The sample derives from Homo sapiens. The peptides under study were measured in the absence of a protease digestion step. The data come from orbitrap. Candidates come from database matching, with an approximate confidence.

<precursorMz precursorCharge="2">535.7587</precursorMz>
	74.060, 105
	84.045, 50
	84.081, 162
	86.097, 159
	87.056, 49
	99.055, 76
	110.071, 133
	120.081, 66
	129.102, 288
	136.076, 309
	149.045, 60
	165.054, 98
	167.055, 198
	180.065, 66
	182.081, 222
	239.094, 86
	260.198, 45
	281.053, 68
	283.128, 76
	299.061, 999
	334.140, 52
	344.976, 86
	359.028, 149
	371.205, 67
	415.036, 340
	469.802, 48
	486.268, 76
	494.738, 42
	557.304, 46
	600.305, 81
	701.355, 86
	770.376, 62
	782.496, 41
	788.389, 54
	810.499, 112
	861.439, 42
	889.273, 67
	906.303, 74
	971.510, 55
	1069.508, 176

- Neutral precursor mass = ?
  Neutral mass: 1069.503 Da; formula: (m/z − 1.00728) × 2.

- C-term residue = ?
  Tyrosine, i.e. Y.

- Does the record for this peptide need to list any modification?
  No.

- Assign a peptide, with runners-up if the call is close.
  RLDTNTSTY
Reliability: 0.99

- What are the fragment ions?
  imm(T) = 74.060, imm(L/I) = 86.097, imm(N) = 87.056, imm(Y) = 136.076, y1 = 182.081, y2 = 283.128, b4 = 486.268, b5 = 600.305, b6 = 701.355, b7-H2O = 770.376, b7 = 788.389

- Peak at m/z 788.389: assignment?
  At m/z 788.389: b7, corresponding to the first 7 residues (RLDTNTS), charge 1+.